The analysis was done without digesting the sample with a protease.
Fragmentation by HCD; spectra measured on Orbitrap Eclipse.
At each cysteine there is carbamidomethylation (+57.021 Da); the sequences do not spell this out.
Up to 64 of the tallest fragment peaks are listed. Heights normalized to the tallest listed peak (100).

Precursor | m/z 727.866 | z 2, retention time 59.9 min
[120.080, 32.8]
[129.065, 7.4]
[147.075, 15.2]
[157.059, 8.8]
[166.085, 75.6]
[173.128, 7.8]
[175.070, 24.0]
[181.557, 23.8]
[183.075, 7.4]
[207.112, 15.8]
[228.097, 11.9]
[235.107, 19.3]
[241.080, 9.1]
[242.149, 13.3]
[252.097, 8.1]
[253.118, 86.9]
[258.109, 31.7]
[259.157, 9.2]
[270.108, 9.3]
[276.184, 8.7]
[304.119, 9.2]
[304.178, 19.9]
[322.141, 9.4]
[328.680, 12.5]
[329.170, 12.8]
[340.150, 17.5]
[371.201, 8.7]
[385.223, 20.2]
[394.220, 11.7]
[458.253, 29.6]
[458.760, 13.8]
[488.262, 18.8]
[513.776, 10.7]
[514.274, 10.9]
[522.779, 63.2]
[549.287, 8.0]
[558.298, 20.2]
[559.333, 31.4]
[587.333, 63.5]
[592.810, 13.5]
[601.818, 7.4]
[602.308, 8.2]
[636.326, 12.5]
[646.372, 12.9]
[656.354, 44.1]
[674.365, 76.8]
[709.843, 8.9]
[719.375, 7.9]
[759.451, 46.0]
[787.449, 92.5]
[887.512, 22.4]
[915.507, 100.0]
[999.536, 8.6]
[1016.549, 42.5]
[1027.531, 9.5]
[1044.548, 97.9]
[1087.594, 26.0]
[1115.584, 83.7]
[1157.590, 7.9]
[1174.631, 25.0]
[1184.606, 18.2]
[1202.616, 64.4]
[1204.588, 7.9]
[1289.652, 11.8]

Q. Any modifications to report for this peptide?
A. No modifications to list.

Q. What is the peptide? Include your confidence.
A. RFPSVSLQEASSF
Estimated probability: 99%

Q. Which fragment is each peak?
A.
166.085,y1+
253.118,y2+
340.150,y3+
304.178,b2+
488.262,b4+
587.333,b5+
674.365,b6+
787.449,b7+
915.507,b8+
458.253,b8++
1044.548,b9+
522.779,b9++
1115.584,b10+
558.298,b10++
1202.616,b11+
601.818,b11++
1289.652,b12+
235.107,y2-H2O+
322.141,y3-H2O+
656.354,b6-H2O+
328.680,b6-H2O++
329.170,b6-NH3++
385.223,b7-H2O++
1027.531,b9-NH3+
513.776,b9-H2O++
549.287,b10-H2O++
1184.606,b11-H2O+
592.810,b11-H2O++
636.326,b12-H2O++
276.184,a2+
559.333,a5+
646.372,a6+
759.451,a7+
887.512,a8+
1016.549,a9+
1087.594,a10+
1174.631,a11+
147.075,int. SS-CO
157.059,int. SS-H2O
175.070,int. SS
242.149,int. LQ
258.109,int. QE
120.080,imm(F)
514.274,b9-H2O++ 13C

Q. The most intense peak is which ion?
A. The peak at m/z 915.507 is the ion b8+, which here means the first 8 residues (RFPSVSLQ), charge 1+.

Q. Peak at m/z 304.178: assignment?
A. m/z 304.178 is b2+: the first 2 residues (RF), charge 1+.

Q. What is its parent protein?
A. Proline-rich protein 4 (PRR4, Q16378), residues 106 to 118.

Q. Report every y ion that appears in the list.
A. y1, y2 and y3.